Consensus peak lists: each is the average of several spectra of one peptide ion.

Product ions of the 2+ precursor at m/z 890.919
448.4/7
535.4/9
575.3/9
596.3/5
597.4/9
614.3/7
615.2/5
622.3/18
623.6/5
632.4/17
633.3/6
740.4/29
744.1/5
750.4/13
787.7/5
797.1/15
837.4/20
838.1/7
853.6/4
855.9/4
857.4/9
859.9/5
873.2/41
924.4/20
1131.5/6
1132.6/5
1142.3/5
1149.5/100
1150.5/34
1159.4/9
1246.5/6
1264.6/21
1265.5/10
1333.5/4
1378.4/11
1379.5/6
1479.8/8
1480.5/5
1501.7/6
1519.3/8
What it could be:
1. TSITNDPQSSQSSSVSR | 0.99
Modifications: none
Molecular formula: C69H117N23O32
Matched intensity: 73%
Bond coverage: 10 of 16
Taxon: Schizosaccharomyces pombe
Fragment ions:
448.4/7 = y4
535.4/9 = y5
575.3/9 = y11^2
596.3/5 = unknown
597.4/9 = unknown
614.3/7 = b6-18
615.2/5 = unknown
622.3/18 = y6
623.6/5 = unknown
632.4/17 = b6
633.3/6 = b6 iso1
740.4/29 = y14^2
744.1/5 = unknown
750.4/13 = y7
787.7/5 = unknown
797.1/15 = y15^2
837.4/20 = y8
838.1/7 = unknown
853.6/4 = unknown
855.9/4 = unknown
857.4/9 = b8
859.9/5 = unknown
873.2/41 = unknown
924.4/20 = y9
1131.5/6 = unknown
1132.6/5 = unknown
1142.3/5 = unknown
1149.5/100 = y11
1150.5/34 = y11 iso1
1159.4/9 = b11
1246.5/6 = b12
1264.6/21 = y12
1265.5/10 = y12 iso1
1333.5/4 = b13
1378.4/11 = unknown
1379.5/6 = unknown
1479.8/8 = y14
1480.5/5 = unknown
1501.7/6 = b15-18
1519.3/8 = unknown

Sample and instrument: Sampled organism(s): Schizosaccharomyces pombe. Frag. method: CID. Fragment m/z values are accurate only to about 0.5.